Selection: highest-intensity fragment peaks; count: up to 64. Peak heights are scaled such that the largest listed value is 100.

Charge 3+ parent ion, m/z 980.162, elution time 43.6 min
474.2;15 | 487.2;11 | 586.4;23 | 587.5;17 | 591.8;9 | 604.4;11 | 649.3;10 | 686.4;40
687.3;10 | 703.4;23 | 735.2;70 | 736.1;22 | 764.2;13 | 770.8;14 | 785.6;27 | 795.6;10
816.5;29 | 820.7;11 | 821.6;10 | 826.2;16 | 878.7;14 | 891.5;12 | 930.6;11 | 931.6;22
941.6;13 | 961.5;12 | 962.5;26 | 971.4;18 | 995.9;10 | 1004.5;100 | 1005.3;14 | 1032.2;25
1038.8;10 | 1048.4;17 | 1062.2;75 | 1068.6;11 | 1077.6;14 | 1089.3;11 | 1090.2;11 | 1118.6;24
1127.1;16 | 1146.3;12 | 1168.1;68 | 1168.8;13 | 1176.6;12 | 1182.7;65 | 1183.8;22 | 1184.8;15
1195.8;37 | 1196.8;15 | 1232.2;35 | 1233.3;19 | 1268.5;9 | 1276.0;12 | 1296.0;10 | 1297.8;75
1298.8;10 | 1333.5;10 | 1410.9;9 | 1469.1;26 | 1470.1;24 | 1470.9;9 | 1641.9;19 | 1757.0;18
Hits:
1) (cam)-AFQTVVLDPEGDAQIDPNWVVLNQGR: 0.55
Precursor neutral mass: 2937.464 Da
What each peak is: {"y4": 474.2, "y6 +VL": 686.4, "y7 +V": 785.6, "y8 +W": 971.4, "y10 +PN": 1182.7, "y11 +D": 1297.8, "y12 +I": 1410.9, "y16(2+)": 891.5, "y18(2+) +PE": 1004.5, "y19(2+) +D": 1062.2, "y21(2+) +VL": 1168.1, "y23(2+) +TV": 1268.5, "b5": 604.4, "b6 +V": 703.4, "b7 +L": 816.5, "b8 +D": 931.6, "b15": 1641.9, "b16 +D": 1757.0, "b19(2+) +PNW": 1077.6, "b20(2+) +V": 1127.1, "b21(2+) +V": 1176.6, "b5-H2O": 586.4, "y9-NH3 or b19-H2O(2+)": 1068.6, "y6 iso1": 687.3, "y10 iso1": 1183.8, "y11 iso1": 1298.8}

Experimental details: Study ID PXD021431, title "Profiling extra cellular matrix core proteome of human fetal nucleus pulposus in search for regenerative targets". Organism(s): Homo sapiens. Experimental condition: material: nucleus pulposus tissue; extract: total protein (RIPA and 2% SDS), SDS-PAGE pre-fractionated. The digest was prepared with trypsin. MS2 spectra: CID, acquired on LTQ Orbitrap Velos. The fragment scans are low resolution (about ±0.5 m/z).